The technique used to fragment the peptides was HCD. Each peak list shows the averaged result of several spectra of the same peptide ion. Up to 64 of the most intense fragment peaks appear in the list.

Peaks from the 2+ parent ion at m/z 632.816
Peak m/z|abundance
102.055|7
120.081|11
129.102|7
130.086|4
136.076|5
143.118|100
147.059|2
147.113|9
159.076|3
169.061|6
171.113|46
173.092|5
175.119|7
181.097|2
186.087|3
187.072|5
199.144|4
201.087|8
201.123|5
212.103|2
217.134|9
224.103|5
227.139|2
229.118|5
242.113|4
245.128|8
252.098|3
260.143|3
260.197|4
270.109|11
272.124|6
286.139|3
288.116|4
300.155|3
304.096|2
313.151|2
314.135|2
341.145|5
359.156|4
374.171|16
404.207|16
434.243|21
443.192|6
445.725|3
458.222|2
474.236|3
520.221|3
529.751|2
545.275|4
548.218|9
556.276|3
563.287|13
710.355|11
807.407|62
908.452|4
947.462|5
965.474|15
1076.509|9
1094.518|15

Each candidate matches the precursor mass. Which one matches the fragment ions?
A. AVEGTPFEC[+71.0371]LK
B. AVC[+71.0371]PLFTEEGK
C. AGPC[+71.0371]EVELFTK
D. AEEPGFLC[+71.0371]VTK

A, peptide AVEGTPFEC[+71.0371]LK.

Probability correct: 0.99
Annotation: 102.055 -> imm E | 120.081 -> imm F | 129.102 -> y(1)-H2O | 130.086 -> y(1)-NH3 | 143.118 -> a(2) | 147.113 -> y(1) | 159.076 -> int. GT | 169.061 -> int. EG-H2O | 171.113 -> b(2) | 187.072 -> int. EG | 201.123 -> int. VE-CO | 217.134 -> int. PF-CO | 229.118 -> int. VE | 245.128 -> int. PF | 260.197 -> y(2) | 270.109 -> int. EGT-H2O | 286.139 -> int. VEG | 288.116 -> int. EGT | 300.155 -> b(3) | 304.096 -> int. EC[+71.0371] | 374.171 -> int. PFE | 404.207 -> y(6) 2+ | 434.243 -> y(3) | 445.725 -> y(7)-H2O 2+ | 458.222 -> b(5) | 474.236 -> y(8)-H2O 2+ | 545.275 -> y(4)-H2O | 548.218 -> int. PFEC[+71.0371] | 563.287 -> y(4) | 710.355 -> y(5) | 807.407 -> y(6) | 908.452 -> y(7) | 947.462 -> y(8)-H2O | 965.474 -> y(8) | 1076.509 -> y(9)-H2O | 1094.518 -> y(9)